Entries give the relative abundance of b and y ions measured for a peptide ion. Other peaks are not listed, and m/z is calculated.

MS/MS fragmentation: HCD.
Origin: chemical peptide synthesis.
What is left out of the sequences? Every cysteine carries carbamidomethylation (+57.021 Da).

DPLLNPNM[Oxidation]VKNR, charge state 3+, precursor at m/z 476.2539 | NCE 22
175.119  0.01 = y1 / 213.087  0.13 = b2 / 289.162  0.01 = y2 /
326.171  0.33 = b3 / 332.184  0.01 = y5 2+ / 389.205  0.02 = y6 2+ /
417.257  0.01 = y3 / 437.732  0.55 = y7 2+ / 439.255  0.15 = b4 /
494.753  1.00 = y8 2+ / 516.325  0.01 = y4 / 551.295  0.80 = y9 2+ /
553.298  0.07 = b5 / 607.837  0.37 = y10 2+ / 656.364  0.01 = y11 2+ /
663.361  0.01 = y5 / 777.404  0.01 = y6 / 874.456  0.02 = y7

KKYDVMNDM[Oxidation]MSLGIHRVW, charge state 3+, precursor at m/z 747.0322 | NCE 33
129.102  1.00 = b2 2+ / 205.097  0.16 = y1 / 257.197  0.13 = b2 /
299.166  0.17 = y4 2+ / 304.166  0.04 = y2 / 355.708  0.03 = y5 2+ /
384.219  0.10 = y6 2+ / 420.261  0.06 = b3 / 440.761  0.03 = y7 2+ /
460.267  0.23 = y3 / 484.277  0.06 = y8 2+ / 497.737  0.19 = b8 2+ /
535.287  0.07 = b4 / 571.254  0.06 = b9 2+ / 597.326  0.51 = y4 /
623.315  0.02 = y10 2+ / 634.356  0.09 = b5 / 636.775  0.03 = b10 2+ /
680.291  0.03 = b11 2+ / 710.410  0.13 = y5 / 737.850  0.03 = y12 2+ /
765.396  0.05 = b6 / 767.431  0.80 = y6 / 803.370  0.04 = y13 2+ /
879.439  0.05 = b7 / 880.515  0.30 = y7 / 967.547  0.37 = y8 /
991.950  0.03 = y16 2+ / 994.466  0.07 = b8 / 1098.588  0.13 = y9

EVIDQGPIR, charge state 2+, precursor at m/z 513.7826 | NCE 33
175.119  0.14 = y1 / 229.118  0.39 = b2 / 285.672  0.01 = y5 2+ /
288.203  0.02 = y2 / 342.202  0.01 = b3 / 385.256  0.10 = y3 /
399.727  0.02 = y7 2+ / 442.277  0.58 = y4 / 570.336  0.67 = y5 /
685.363  1.00 = y6 / 798.447  0.81 = y7 / 897.515  0.02 = y8

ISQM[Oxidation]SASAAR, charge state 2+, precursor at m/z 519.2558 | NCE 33
175.119  0.49 = y1 / 404.225  0.56 = y4 / 419.198  0.33 = y8 2+ /
462.714  0.43 = y9 2+ / 475.262  0.19 = y5 / 562.294  1.00 = y6 /
709.330  0.77 = y7 / 837.388  0.23 = y8 / 924.420  0.42 = y9

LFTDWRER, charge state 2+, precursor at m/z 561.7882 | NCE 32
175.119  0.18 = y1 / 261.160  0.14 = b2 / 304.162  0.03 = y2 /
323.675  1.00 = y4 2+ / 362.207  0.02 = b3 / 381.188  0.04 = y5 2+ /
431.712  0.11 = y6 2+ / 460.263  0.01 = y3 / 477.234  0.03 = b4 /
505.246  0.17 = y7 2+ / 646.342  0.08 = y4 / 663.314  0.01 = b5 /
761.369  0.03 = y5 / 819.415  0.03 = b6 / 862.417  0.08 = y6 /
948.457  0.07 = b7 / 1009.485  0.02 = y7

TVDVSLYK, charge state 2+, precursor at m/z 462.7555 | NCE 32
147.113  0.10 = y1 / 201.123  0.31 = b2 / 310.176  0.43 = y2 /
316.150  0.08 = b3 / 412.232  0.01 = y7 2+ / 415.219  0.11 = b4 /
423.260  0.10 = y3 / 510.292  0.22 = y4 / 609.361  0.18 = y5 /
724.388  1.00 = y6 / 823.456  0.08 = y7

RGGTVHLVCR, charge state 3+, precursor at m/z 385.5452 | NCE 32
175.119  0.36 = y1 / 214.130  0.01 = b2 / 271.151  0.03 = b3 /
274.155  0.01 = y4 2+ / 304.667  0.28 = b6 2+ / 335.150  0.18 = y2 /
342.684  0.23 = y5 2+ / 361.209  0.04 = b7 2+ / 372.199  0.39 = b4 /
434.218  0.76 = y3 / 471.267  1.00 = b5 / 499.764  0.03 = y9 2+ /
547.302  1.00 = y4 / 608.326  0.15 = b6 / 684.361  0.15 = y5 /
783.429  0.01 = y6 / 998.520  0.01 = y9

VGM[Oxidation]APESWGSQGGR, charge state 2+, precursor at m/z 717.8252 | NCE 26
157.097  0.01 = b2 / 175.119  0.01 = y1 / 232.140  0.01 = y2 /
289.162  0.06 = y3 / 304.133  0.27 = b3 / 375.170  0.32 = b4 /
417.220  0.03 = y4 / 472.222  0.02 = b5 / 504.252  0.05 = y5 /
530.744  0.23 = y10 2+ / 561.274  0.22 = y6 / 566.263  0.10 = y11 2+ /
601.265  0.04 = b6 / 639.780  0.09 = y12 2+ / 668.291  0.09 = y13 2+ /
688.297  0.03 = b7 / 747.353  0.12 = y7 / 834.385  0.13 = y8 /
874.376  0.04 = b8 / 931.398  0.01 = b9 / 963.428  0.06 = y9 /
1060.481  1.00 = y10 / 1131.518  0.20 = y11 / 1146.488  0.01 = b11 /
1335.575  0.01 = y13

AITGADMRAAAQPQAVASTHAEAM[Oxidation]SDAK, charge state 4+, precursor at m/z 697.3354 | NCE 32
147.113  0.34 = y1 / 185.128  1.00 = b2 / 218.150  0.70 = y2 /
286.176  0.18 = b3 / 333.177  0.06 = y3 / 420.209  0.12 = y4 /
488.214  0.26 = y9 2+ / 515.261  0.03 = b11 2+ / 538.737  0.08 = y10 2+ /
543.923  0.38 = y16 3+ / 567.244  0.05 = y5 / 582.253  0.11 = y11 2+ /
617.772  0.27 = y12 2+ / 638.281  0.13 = y6 / 667.306  0.21 = y13 2+ /
702.825  0.35 = y14 2+ / 753.360  0.14 = y22 3+ / 766.854  0.06 = y15 2+ /
767.324  0.20 = y7 / 815.380  0.69 = y16 2+ / 815.381  0.69 = y24 3+ /
834.388  0.28 = y25 3+ / 838.361  0.32 = y8 / 868.071  0.74 = y26 3+ /
887.440  0.08 = b9 / 958.477  0.07 = b10 / 975.420  0.30 = y9 /
1029.515  0.13 = b11 / 1076.468  0.07 = y10 / 1157.573  0.18 = b12 /
1163.500  0.17 = y11 / 1234.537  0.24 = y12 / 1333.605  0.09 = y13 /
1404.642  0.08 = y14